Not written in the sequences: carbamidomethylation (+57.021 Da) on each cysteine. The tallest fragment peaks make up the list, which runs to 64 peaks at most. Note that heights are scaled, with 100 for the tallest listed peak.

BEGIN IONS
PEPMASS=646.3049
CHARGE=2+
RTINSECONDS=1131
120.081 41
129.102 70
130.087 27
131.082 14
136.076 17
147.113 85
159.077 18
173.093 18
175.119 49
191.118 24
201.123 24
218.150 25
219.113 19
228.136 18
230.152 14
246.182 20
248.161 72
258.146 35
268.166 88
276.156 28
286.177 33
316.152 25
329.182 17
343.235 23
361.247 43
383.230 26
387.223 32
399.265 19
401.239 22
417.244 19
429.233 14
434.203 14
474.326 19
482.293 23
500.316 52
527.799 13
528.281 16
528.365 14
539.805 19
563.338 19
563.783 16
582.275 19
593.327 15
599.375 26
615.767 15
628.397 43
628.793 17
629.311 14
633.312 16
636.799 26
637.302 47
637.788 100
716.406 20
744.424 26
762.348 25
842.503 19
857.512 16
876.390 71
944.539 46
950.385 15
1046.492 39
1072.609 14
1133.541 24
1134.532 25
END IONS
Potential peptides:
  ASSGLNEDEIQ(deam)K (99%)
Calculated mass: 1290.5939 Da | Precursor error: +1.0 ppm | Explained intensity: 32% | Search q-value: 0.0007 | Precursor neutral mass: 1290.595 Da | Residues whose order the peaks leave open: A1-S2, G4-L5, D8-I10
Peak assignments: y1-18 at 129.102 | y1-17 at 130.087 | a2 at 131.082 | y1 at 147.113 | b2 at 159.077 | y2-18 at 258.146 | y2 at 276.156 | y5 at 633.312 | prec-18(2+) at 637.302 | prec-17(2+) at 637.788 | y6 at 762.348 | y7 at 876.390 | y9 at 1046.492 | y10 at 1133.541

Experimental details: The proteins had been digested by trypsin. Instrument: LTQ Orbitrap Elite, HCD.